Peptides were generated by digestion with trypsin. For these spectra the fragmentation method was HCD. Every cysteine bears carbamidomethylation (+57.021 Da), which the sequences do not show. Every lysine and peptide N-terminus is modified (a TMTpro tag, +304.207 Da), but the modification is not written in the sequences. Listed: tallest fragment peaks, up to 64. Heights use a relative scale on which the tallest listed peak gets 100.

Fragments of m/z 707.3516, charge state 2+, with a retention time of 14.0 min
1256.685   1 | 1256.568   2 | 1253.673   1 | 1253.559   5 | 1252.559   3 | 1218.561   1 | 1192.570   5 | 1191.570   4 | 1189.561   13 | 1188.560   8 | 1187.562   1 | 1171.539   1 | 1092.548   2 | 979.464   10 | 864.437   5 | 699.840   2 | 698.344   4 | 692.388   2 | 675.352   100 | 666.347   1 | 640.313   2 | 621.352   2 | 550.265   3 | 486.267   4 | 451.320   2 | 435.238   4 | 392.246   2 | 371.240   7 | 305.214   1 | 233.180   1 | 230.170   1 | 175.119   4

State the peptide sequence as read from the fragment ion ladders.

With a charge of 2+, the precursor at m/z 707.3516 amounts to 1412.689 Da as a neutral molecule.

We read the y series from the C-terminus, starting from water plus a proton (19.018):
y1 175.119: +156.101 = R
y3 435.238: +260.119 = maybe L/I + M(+15.99), or P + Y; order not shown
y4 550.265: +115.027 = D
Last y -> MH+ (whole peptide): 863.43 = an unassigned stretch

The b ions, taken from the N-terminus, build up from a proton (1.007):
b1 392.246: +391.239 = S with the terminal +304.21
b3 621.352: +229.106 = maybe Q + T; order not shown
b4 692.388: +71.036 = A
b6 864.437: +172.049 = maybe D + G; order not shown
b7 979.464: +115.027 = D
b8 1092.548: +113.084 = L/I
Final b -> MH+ less water: 303.14 = maybe M(+15.99) + R; order not shown

Joining the ladders at b 1092.548 and y 175.119: 147.04 = M(+15.99)

Partial sequence: S[gap 229.106]A[gap 172.049]DLM(ox)R. Read L as L or I.

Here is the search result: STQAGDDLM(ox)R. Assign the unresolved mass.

- TQ: calculated 229.106, observed 229.106
- GD: calculated 172.048, observed 172.049
Peptide mass: 1412.689 Da (calculated).

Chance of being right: 0.99
Ions assigned:
175.119 → y1
435.238 → y3
550.265 → y4
392.246 → b1
621.352 → b3
692.388 → b4
864.437 → b6
979.464 → b7
1092.548 → b8
371.240 → y3-CH4SO
486.267 → y4-CH4SO
675.352 → precursor-CH4SO^2+
698.344 → precursor-H2O^2+
305.214 → whole tag